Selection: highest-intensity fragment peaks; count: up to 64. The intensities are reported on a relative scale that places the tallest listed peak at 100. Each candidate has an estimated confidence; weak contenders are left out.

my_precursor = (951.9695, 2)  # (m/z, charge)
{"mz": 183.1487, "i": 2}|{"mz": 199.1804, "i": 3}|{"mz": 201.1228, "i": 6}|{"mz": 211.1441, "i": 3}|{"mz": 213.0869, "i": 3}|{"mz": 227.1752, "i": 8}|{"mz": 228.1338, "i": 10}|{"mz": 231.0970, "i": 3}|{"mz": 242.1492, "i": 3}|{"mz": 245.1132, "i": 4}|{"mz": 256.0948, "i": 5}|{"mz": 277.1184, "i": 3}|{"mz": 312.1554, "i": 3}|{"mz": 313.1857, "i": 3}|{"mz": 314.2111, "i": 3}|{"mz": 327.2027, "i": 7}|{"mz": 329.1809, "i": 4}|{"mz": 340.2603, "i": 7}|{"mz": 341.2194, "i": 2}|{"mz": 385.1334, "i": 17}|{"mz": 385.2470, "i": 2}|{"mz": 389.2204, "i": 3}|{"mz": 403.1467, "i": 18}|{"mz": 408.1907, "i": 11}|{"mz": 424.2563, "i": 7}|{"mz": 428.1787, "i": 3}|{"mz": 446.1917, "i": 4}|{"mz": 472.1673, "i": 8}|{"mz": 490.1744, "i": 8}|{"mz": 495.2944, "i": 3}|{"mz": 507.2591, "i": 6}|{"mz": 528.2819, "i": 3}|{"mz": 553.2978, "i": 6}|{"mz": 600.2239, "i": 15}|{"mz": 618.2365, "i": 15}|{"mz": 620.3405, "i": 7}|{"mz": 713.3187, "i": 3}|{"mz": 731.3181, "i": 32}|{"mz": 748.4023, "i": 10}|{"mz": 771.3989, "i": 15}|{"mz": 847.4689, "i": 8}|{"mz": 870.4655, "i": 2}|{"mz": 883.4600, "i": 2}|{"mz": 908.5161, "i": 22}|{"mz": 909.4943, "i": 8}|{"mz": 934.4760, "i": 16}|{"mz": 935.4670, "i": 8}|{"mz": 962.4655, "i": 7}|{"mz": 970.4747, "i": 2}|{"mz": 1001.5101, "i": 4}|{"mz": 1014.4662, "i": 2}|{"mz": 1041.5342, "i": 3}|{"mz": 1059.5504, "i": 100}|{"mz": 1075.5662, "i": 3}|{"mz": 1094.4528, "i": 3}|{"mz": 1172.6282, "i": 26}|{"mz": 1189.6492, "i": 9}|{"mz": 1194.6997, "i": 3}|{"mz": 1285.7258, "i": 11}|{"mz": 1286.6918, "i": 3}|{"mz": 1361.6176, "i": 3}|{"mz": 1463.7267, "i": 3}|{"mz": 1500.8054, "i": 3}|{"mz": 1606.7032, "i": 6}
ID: [+43.0058]-ETESQLLPDVGAIVTC[+57.0215]K
ID confidence: 0.90
Formula: C80H135N21O30S; Theoretical neutral mass: 1901.9404 Da; Precursor error: -8.4 ppm; From protein: Exosome complex component CSL4 (EXOSC1, Q9Y3B2); Location: 58-74; Neutral mass: 1901.924 Da; Order taken from the database: E1-E3, P8-D9, G11-A12, T15-K17
What each peak is:
* 408.1907 = y(3)
* 507.2591 = y(4)
* 620.3405 = y(5)
* 748.4023 = y(7)
* 847.4689 = y(8)
* 1059.5504 = y(10)
* 1172.6282 = y(11)
* 1285.7258 = y(12)
* 1500.8054 = y(14)
* 403.1467 = b(3)
* 490.1744 = b(4)
* 618.2365 = b(5)
* 731.3181 = b(6)
* 1041.5342 = y(10)-H2O
* 256.0948 = b(2)-H2O
* 385.1334 = b(3)-H2O
* 472.1673 = b(4)-H2O
* 600.2239 = b(5)-H2O
* 183.1487 = internal LP-CO
* 199.1804 = internal LL-CO
* 201.1228 = internal VT
* 211.1441 = internal LP
* 213.0869 = internal PD
* 227.1752 = internal LL
* 228.1338 = internal VGA
* 231.0970 = internal TE
* 242.1492 = internal QL
* 312.1554 = internal PDV
* 329.1809 = internal SQL
* 341.2194 = internal VGAI
* 385.2470 = internal AIVT
* 553.2978 = internal PDVGAI

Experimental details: Source species: Homo sapiens. Recorded for this sample: run type: fraction series; material: cell lysate tryptic digest; method: 2D SCX-RP UHPLC-MS/MS, long gradients; fraction: SCX flow-through. The proteins had been digested by trypsin. Fragmentation by HCD.